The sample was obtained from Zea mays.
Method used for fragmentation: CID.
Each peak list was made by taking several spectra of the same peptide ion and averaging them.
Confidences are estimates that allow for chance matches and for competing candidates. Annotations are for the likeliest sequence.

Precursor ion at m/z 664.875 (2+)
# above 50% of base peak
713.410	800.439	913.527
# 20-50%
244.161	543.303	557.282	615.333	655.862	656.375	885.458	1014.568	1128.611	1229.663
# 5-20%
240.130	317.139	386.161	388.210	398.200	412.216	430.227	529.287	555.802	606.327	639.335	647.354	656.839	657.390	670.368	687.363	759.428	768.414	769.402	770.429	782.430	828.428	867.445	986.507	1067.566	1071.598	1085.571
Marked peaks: 800.439 = y8, 713.410 = y7, 913.527 = y9, 1128.611 = y12, 543.303 = y5, 656.375 = y6, 244.161 = y2, 615.333 = y13++, 655.862 = precursor-H2O++, 1229.663 = y13, 1014.568 = y10, 1071.598 = y11, 606.327 = y13-H2O++, 555.802 = y12-H2O++, 768.414 = b9-H2O, 1067.566 = b12-H2O, 317.139 = internal TGGT, 1085.571 = b12, 782.430 = y8-H2O, 529.287 = b6, 240.130 = b3-H2O, 398.200 = b5-H2O
Call: VTGGTLSGLAIDPK [confident]
Calculated mass: 1327.7347 Da; Bond coverage: 10 of 13; Stretches of unproven order: A10-D12, P13-K14